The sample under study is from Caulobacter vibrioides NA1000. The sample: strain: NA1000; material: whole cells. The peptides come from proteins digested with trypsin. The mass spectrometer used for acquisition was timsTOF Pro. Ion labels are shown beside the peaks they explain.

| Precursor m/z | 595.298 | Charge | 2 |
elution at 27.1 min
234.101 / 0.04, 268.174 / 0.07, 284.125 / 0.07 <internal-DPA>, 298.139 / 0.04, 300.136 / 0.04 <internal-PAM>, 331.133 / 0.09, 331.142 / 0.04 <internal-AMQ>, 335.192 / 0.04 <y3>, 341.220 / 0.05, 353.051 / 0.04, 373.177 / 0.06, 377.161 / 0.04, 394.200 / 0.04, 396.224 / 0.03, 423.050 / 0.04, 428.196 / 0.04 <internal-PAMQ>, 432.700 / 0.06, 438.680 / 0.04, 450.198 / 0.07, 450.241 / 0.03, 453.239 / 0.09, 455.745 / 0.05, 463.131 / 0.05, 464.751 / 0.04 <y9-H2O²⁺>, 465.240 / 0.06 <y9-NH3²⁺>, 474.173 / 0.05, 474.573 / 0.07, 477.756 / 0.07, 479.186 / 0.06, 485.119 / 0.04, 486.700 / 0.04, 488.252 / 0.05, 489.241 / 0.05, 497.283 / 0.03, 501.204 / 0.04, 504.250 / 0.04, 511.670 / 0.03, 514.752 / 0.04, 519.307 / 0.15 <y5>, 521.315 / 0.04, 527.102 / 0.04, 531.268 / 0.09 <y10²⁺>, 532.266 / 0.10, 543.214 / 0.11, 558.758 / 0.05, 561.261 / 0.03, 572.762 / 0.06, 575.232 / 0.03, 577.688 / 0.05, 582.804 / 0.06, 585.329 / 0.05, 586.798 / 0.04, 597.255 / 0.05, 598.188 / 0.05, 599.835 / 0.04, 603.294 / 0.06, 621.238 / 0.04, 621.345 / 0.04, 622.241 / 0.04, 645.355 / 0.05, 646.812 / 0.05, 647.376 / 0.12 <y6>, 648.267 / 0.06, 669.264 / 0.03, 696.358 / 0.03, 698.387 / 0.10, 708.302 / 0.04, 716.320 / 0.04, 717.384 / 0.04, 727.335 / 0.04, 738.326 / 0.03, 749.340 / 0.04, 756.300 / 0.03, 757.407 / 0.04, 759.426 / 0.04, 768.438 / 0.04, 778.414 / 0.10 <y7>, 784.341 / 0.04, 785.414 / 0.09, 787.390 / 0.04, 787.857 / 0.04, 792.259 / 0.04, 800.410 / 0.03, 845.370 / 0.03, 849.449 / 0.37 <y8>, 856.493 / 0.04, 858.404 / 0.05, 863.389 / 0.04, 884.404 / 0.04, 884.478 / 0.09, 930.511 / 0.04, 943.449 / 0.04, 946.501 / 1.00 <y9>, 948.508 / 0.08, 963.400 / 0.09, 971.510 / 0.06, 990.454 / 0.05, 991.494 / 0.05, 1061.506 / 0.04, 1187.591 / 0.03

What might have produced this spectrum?
AGDPAMQALTSK
Conf.: high
Next best: none

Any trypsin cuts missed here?
Zero.